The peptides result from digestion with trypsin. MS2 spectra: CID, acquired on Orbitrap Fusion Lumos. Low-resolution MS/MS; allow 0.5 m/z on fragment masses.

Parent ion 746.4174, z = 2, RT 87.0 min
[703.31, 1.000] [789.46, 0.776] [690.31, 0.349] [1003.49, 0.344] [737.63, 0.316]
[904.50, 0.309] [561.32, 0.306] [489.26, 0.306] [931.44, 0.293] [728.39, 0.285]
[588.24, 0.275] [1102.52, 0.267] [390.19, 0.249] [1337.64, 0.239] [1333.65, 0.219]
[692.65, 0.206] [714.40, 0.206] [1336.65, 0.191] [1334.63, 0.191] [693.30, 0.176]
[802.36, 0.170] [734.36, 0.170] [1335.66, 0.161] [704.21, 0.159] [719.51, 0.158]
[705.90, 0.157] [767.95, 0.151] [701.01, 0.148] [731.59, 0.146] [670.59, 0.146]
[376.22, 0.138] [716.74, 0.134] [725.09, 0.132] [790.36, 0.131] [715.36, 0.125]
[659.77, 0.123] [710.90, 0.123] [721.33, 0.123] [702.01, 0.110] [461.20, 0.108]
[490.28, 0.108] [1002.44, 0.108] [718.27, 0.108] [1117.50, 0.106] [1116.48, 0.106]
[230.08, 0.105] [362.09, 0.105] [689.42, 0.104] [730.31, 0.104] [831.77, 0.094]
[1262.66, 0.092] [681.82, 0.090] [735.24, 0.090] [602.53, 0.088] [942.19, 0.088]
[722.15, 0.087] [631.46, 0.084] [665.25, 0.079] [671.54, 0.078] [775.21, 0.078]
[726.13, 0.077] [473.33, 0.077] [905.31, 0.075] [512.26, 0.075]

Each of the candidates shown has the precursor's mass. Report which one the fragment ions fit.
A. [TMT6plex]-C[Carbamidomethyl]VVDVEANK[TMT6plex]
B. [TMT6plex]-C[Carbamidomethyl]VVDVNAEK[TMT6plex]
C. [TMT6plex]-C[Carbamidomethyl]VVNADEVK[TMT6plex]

Choice A, [TMT6plex]-C[Carbamidomethyl]VVDVEANK[TMT6plex]. Matched b and y ions per candidate: 15 for A, 12 for B and 11 for C.

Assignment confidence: confident
Matched peaks: 362.09 [a1], 376.22 [y1], 390.19 [b1], 461.20 [a2], 473.33 [y2-NH3], 489.26 [b2], 490.28 [y2], 561.32 [y3], 588.24 [b3], 690.31 [y4], 703.31 [b4], 704.21 [b4 isotope], 737.63 [parent-H2O 2+], 789.46 [y5], 790.36 [y5 isotope], 802.36 [b5], 904.50 [y6], 905.31 [y6 isotope], 931.44 [b6], 1002.44 [b7], 1003.49 [y7], 1102.52 [y8], 1116.48 [b8]